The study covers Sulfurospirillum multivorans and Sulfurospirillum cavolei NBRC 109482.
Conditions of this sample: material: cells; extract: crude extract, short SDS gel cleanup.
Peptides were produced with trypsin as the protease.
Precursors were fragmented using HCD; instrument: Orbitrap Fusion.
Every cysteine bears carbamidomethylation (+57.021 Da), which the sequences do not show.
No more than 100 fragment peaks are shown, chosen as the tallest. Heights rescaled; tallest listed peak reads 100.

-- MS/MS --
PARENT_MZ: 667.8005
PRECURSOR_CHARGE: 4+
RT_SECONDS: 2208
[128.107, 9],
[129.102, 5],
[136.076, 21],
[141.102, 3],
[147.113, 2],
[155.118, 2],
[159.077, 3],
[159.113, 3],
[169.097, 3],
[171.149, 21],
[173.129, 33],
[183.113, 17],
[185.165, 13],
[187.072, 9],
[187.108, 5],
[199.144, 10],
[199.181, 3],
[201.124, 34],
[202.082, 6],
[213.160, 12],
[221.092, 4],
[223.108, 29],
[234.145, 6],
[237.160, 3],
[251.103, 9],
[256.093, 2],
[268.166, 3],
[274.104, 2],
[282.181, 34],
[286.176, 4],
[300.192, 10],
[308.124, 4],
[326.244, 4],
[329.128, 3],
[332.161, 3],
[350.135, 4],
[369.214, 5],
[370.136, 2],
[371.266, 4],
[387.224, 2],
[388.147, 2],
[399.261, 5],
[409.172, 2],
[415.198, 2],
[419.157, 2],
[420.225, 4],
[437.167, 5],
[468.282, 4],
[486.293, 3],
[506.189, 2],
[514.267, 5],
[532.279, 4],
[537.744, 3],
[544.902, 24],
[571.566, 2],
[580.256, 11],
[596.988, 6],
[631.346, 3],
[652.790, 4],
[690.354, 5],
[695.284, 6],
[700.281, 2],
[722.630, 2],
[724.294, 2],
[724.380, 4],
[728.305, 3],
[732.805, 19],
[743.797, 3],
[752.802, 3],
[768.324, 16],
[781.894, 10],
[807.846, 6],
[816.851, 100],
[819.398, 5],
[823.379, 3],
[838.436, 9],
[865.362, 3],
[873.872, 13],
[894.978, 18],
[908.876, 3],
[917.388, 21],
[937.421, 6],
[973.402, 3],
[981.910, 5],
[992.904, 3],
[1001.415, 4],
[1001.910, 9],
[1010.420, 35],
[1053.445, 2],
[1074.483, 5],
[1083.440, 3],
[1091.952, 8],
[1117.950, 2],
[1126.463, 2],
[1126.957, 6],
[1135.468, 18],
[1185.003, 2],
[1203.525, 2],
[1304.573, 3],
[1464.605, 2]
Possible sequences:
1. VTVVSYGESNPACTEHNKDCWSK - 99%
Mods: only the fixed ones
Calculated mass: 2667.1694 Da
Explained intensity: 82%
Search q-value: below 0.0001
Protein match: Peptidoglycan-associated lipoprotein (pal, A0AA86ALS5)
Residues: 135-157
Species: Sulfurospirillum multivorans
Measured neutral mass: 2667.173 Da
Residues the ladder does not order: V1-T2
Identified fragments:
y1 147.113
y2 234.145
y3 420.225
y4 580.256
y5 695.284
y6 823.379
y7 937.421
y8 1074.483
y8^2 537.744
y9 1203.525
y10 1304.573
y10^2 652.790
y11 1464.605
y11^2 732.805
y12^2 768.324
y13^2 816.851
y13^3 544.902
y14^2 873.872
y15^2 917.388
y16^2 981.910
y17^2 1010.420
y18^2 1091.952
y18^3 728.305
y19^2 1135.468
y20^2 1185.003
b2 201.124
b3 300.192
b4 399.261
b5 486.293
y1-H2O 129.102
y11-NH3^2 724.294
y13-H2O^2 807.846
y14-NH3^2 865.362
y15-NH3^2 908.876
y16-NH3^2 973.402
y17-H2O^2 1001.415
y17-NH3^2 1001.910
y18-NH3^2 1083.440
y19-H2O^2 1126.463
y19-NH3^2 1126.957
b2-H2O 183.113
b3-H2O 282.181
b5-H2O 468.282
b6-H2O 631.346
a2 173.129
a4 371.266
int PA-CO 141.102
int GE-CO 159.077
int VS-CO 159.113
int PA 169.097
int VV-CO 171.149
int GE 187.072
int VS 187.108
int VV 199.144
int SN 202.082
int YG 221.092
int SY-CO 223.108
int SY 251.103
int GES-H2O 256.093
int VVS-H2O 268.166
int GES 274.104
int VVS 286.176
int SYG 308.124
int PAC 329.128
int YGE 350.135
int TVVS 387.224
int GESN 388.147
int SYGE 437.167
Imm-Y 136.076